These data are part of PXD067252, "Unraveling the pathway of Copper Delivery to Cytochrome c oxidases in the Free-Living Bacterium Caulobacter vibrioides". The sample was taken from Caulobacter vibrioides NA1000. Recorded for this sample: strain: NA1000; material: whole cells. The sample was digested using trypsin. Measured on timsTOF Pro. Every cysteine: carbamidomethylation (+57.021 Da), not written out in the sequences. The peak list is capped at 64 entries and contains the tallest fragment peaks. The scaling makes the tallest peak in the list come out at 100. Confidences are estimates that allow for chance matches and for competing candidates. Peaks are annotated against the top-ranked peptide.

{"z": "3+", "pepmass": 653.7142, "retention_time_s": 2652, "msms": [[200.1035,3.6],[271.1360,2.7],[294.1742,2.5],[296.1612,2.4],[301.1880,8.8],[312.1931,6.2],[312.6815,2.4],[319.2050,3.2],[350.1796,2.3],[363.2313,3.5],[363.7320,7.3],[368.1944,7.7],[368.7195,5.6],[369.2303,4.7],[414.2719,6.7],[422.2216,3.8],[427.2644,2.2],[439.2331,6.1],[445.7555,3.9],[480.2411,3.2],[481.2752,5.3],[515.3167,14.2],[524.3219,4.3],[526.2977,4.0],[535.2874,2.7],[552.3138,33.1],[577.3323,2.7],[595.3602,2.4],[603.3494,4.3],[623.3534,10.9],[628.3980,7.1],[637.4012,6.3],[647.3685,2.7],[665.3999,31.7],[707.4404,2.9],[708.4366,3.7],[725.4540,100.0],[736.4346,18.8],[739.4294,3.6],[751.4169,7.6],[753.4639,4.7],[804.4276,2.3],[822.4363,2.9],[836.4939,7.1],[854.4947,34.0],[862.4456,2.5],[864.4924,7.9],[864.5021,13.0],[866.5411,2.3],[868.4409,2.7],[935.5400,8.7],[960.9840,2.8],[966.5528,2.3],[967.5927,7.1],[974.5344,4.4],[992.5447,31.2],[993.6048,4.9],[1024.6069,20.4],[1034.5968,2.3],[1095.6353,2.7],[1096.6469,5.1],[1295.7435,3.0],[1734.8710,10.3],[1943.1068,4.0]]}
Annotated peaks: {"y3 +GPK": 301.1880, "y4 +L": 414.2719, "y5 +T": 515.3167, "y6 +L": 628.3980, "y7 +P": 725.4540, "y7++": 363.2313, "y8 +E": 854.4947, "y9 +L": 967.5927, "y10 +G": 1024.6069, "y11 +A": 1095.6353, "b5": 481.2752, "b6 +A": 552.3138, "b7 +L": 665.3999, "b8 +A": 736.4346, "b9 +Q": 864.4924, "b10 +A": 935.5400, "b11 +G": 992.5447, "y7-H2O": 707.4404, "y7-NH3": 708.4366, "y8-H2O": 836.4939, "y12-H2O++": 603.3494, "b6-NH3": 535.2874, "b11-H2O": 974.5344, "a6": 524.3219, "a7": 637.4012, "int(AQ)": 200.1035, "int(PLT)": 312.1931, "int(PAAQ)": 368.1944, "int(PAAQA)": 439.2331}
Shortlist: {"LPAAQALAQAGLEPLTLGPK": 0.99}
Modifications: none; Calculated monoisotopic mass: 1958.1201 Da; Share of listed intensity explained: 73%; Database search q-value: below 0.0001; Source protein: Histidine ammonia-lyase (hutH, B8H2S1); Protein's organism: Caulobacter vibrioides; Order not shown by the fragments: L1-Q5, G18-K20